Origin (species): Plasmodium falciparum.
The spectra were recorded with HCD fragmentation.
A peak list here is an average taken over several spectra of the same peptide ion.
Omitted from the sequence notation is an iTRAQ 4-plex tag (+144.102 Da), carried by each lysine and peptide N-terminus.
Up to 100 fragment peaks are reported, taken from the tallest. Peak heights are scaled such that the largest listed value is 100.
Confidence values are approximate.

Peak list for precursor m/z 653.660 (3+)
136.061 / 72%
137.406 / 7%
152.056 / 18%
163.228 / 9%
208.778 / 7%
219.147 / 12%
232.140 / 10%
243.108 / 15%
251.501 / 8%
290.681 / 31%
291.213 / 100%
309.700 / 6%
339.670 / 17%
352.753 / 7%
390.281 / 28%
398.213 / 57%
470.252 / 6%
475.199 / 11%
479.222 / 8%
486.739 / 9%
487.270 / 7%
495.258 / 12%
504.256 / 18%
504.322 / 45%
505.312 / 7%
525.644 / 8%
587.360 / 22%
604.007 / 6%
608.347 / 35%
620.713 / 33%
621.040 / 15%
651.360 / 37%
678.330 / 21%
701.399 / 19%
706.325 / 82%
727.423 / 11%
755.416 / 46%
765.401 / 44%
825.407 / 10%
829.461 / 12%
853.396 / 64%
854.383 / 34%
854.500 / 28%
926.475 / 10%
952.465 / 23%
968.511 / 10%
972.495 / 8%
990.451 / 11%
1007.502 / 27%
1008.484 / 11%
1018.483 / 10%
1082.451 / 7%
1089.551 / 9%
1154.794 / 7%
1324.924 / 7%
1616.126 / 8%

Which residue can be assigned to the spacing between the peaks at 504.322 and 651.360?
Gap of 147.038 observed, consistent with residue mass 147.035 for methionine (M) with oxidation.

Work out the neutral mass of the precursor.
1957.958 Da, i.e. (m/z − 1.00728) × 3.

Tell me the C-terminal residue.
Lysine, i.e. K.

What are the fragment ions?
291.21 y1 | 390.28 y2 | 504.32 y3 | 651.36 y4 | 765.40 y5 | 1007.50 y7 | 504.26 y7 2+ | 232.14 b1 | 706.33 b5 | 853.40 b6 | 952.47 b7 | 587.36 y4-CH4SO | 701.40 y5-CH4SO | 829.46 y6-CH4SO | 1089.55 y8-NH3 | 398.21 b3-H3PO4 | 608.35 b5-H3PO4 | 755.42 b6-H3PO4 | 678.33 a5 | 825.41 a6 | 243.11 int. NQ | 475.20 int. PS(+79.97)PL

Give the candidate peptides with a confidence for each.
SPS(+79.97)PLFVNQNM(+15.99)NVK
Confidence: probable, 95%

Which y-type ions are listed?
y1, y2, y3, y4, y5 and y7.

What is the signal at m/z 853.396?
What appears at m/z 853.396 is b6, namely the first 6 residues (SPSPLF), charge 1+.

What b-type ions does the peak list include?
b1, b5, b6 and b7.